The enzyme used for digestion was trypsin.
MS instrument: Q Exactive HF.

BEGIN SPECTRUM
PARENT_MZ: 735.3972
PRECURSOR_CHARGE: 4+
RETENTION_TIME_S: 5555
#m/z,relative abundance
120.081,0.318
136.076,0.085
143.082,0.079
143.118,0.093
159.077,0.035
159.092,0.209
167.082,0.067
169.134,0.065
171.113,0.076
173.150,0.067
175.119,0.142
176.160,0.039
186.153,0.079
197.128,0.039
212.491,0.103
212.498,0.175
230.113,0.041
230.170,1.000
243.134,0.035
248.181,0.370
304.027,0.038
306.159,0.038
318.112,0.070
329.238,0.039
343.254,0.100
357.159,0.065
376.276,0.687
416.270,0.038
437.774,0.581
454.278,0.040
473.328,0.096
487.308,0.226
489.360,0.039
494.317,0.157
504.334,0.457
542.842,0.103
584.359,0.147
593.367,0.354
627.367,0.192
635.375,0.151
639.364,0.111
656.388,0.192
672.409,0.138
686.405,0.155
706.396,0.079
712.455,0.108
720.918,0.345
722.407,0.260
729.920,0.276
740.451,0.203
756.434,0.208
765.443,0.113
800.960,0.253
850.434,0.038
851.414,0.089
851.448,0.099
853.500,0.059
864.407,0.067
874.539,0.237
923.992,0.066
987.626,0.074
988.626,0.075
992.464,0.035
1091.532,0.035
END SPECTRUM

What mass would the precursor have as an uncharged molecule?
2937.560 Da, obtained as 4 × (m/z − 1.00728).

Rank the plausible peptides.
{"(tmt)-AK(tmt)TDLPTWSAAMDAGLESMQK(tmt)": "99%"}

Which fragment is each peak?
143.082 = int. AA | 143.118 = int. GL-CO | 159.077 = int. SA | 159.092 = imm(W) | 171.113 = int. GL | 230.113 = int. SAA | 230.170 = intact tag | 243.134 = int. LE | 318.112 = int. AMD | 376.276 = y1 | 437.774 = b4 2+ | 487.308 = y2-NH3 | 494.317 = b5 2+ | 504.334 = y2 | 542.842 = b6 2+ | 584.359 = b7-H2O 2+ | 593.367 = b7 2+ | 635.375 = y3 | 686.405 = b8 2+ | 720.918 = b9-H2O 2+ | 722.407 = y4 | 729.920 = b9 2+ | 756.434 = b10-H2O 2+ | 765.443 = b10 2+ | 800.960 = b11 2+ | 851.448 = y5 | 874.539 = b4 | 923.992 = b13 2+ | 987.626 = b5 | 988.626 = b5 M+1

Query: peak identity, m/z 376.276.
m/z 376.276 = y1; the last residue (K), charge 1+.

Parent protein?
Triokinase/FMN cyclase (Tkfc, Q8VC30), residues 464 to 484.

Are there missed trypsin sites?
1, on the C-terminal side of K2.